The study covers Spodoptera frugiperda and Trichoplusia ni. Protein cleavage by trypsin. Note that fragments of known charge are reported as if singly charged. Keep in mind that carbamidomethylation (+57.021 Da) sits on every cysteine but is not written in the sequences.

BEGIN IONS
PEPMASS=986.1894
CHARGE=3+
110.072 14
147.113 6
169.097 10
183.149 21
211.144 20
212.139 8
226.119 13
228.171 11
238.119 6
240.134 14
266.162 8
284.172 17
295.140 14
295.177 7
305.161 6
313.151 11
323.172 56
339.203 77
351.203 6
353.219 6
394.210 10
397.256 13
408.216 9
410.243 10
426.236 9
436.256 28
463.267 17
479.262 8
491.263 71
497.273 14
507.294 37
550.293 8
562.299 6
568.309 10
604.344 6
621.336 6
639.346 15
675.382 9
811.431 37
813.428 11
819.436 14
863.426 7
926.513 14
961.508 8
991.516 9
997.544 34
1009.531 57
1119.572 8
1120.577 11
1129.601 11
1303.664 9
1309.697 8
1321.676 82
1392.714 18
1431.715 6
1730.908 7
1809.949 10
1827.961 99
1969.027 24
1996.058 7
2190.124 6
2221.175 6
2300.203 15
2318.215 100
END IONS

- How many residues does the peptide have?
  Number of residues: 29.

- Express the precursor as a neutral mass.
  Using (m/z − 1.00728) × 3, the mass is 2955.546 Da.

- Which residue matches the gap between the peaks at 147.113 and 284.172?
  Subtraction gives 137.059, which matches the residue mass of histidine (H) (137.059).

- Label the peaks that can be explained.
  2318.215	y22
1827.961	y17
1321.676	y12
339.203	PLQ internal
491.263	PPQPA internal
1009.531	y9
323.172	PPQ internal
507.294	PPQLA internal
811.431	y7
436.256	PPQL internal
183.149	PL-CO internal
211.144	PL internal
1392.714	y13
284.172	y2
463.267	b5-H2O
2300.203	y22-H2O
639.346	b7
497.273	PLQSA internal
295.140	PSQ-H2O internal
110.072	imm H
240.134	b3
226.119	PQ internal
397.256	y3
313.151	PSQ internal
1120.577	y10-H2O 13C
1129.601	b12
394.210	APPQ internal
568.309	b6
410.243	APLQ internal
1809.949	y17-H2O
169.097	AP internal
991.516	y9-H2O
1303.664	y12-H2O
426.236	PLQS internal
212.139	a3
1119.572	y10-H2O
266.162	y2-H2O
961.508	b10
1996.058	y19
1730.908	y16
604.344	PAPPQL internal
2221.175	y21
147.113	y1
621.336	b7-H2O
353.219	b4

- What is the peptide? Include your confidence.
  {"AAPLQSAPPQPAPPQLAPSQPTPTTDLHK": "99%"}